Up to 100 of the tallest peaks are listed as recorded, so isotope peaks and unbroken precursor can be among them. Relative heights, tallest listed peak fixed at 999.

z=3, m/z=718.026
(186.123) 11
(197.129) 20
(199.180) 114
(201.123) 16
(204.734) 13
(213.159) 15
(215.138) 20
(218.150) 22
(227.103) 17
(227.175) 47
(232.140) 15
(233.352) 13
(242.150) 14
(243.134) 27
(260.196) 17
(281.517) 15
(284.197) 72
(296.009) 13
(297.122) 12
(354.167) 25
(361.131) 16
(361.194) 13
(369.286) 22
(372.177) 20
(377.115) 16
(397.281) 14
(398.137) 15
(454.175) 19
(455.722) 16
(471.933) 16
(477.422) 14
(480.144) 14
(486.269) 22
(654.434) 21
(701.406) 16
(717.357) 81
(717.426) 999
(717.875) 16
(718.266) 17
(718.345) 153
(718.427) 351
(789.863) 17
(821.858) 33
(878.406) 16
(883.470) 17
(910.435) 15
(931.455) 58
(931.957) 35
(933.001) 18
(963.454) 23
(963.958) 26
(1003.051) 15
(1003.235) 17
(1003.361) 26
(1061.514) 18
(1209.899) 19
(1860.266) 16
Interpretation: LLGLIVNRDDGSGM[+15.9949]AENYAK [probable]
Modified residues: oxidation on M14 | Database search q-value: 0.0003 | Protein's organism: Chlorobaculum tepidum | Order not shown by the fragments: V6-Y18, A19-K20
Matched peaks:
- a2, 199.180
- y2-NH3, 201.123
- y2, 218.150
- b2, 227.175
- b3, 284.197
- a4, 369.286
- b4, 397.281
- y15-CH4SO++, 789.863
- y15++, 821.858
- y16++, 878.406
- y18-CH4SO++, 931.455
- y18-CH4SO++ M+1, 931.957
- y18++, 963.454
- y18++ M+1, 963.958

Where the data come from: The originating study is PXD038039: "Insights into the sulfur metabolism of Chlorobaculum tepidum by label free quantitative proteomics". Origin (species): Chlorobaculum tepidum TLS. Label-free proteomics of the green sulfur bacterium Chlorobaculum tepidum at different metabolic states: sulfur production (10 h), start (20 h) and end (40 h) of sulfur consumption after incubation. Whole cell lysates and purified extracellular sulfur globules were analysed. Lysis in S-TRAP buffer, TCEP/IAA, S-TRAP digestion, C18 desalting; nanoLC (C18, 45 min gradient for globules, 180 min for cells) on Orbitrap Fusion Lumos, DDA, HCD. Experimental condition: material: whole cell lysate; time: 40 hours post incubation. The enzyme used for digestion was trypsin. For these spectra the fragmentation method was HCD.